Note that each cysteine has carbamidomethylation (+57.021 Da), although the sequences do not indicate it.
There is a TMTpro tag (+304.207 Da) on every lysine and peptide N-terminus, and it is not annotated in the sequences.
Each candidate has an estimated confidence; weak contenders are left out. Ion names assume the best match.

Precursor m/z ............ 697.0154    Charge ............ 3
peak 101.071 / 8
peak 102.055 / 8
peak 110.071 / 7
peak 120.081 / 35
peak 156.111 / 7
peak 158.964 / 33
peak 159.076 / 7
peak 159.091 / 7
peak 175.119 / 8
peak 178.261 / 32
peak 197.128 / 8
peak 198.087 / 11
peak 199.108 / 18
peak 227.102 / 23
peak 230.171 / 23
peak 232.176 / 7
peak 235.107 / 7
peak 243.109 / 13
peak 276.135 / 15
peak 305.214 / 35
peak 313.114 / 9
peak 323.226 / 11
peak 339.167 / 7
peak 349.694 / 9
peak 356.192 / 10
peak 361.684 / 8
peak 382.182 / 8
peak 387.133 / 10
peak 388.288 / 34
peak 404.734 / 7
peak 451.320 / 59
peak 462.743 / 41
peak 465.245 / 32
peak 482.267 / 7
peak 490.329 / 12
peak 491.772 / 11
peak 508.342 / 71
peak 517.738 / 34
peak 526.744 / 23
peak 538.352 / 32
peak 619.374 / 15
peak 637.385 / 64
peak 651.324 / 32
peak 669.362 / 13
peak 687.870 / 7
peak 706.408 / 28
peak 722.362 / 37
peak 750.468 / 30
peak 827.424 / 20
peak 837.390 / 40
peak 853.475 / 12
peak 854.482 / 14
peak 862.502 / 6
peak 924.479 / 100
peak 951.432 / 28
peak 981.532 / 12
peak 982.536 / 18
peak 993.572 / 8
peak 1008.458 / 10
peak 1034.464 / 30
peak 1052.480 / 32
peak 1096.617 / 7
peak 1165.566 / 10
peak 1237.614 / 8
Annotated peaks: 451.320: y1+ +K; 538.352: y2+ +S; 349.694: y3++ +C; 827.424: y4+ +E; 924.479: y5+ +P; 462.743: y5++; 465.245: b1+ +C; 651.324: b2+ +W; 722.362: b3+ +A; 837.390: b4+ +D; 951.432: b5+ +N; 1052.480: b6+ +T; 1165.566: b7+ +L; 1034.464: b6-H2O+; 387.133: internal PEC; 102.055: imm(E); 159.091: imm(W); 305.214: intact tag
Possible identities:
1. CWADNTLPECSK - 0.99
Modifications: only the fixed ones; Calculated monoisotopic mass: 2088.0265 Da; Mass error: -1.0 ppm; Explained intensity: 42%; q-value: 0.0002; Source protein: Afamin (Afm, O89020); Neutral mass: 2088.024 Da; Stretches of unproven order: none

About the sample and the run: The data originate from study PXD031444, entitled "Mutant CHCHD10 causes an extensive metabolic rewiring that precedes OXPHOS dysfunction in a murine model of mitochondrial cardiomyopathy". The sample originates from Mus musculus. Experimental condition: material: heart. Proteins were digested with trypsin. The peptide ions were fragmented by HCD; the mass spectrometer was Orbitrap Fusion Lumos.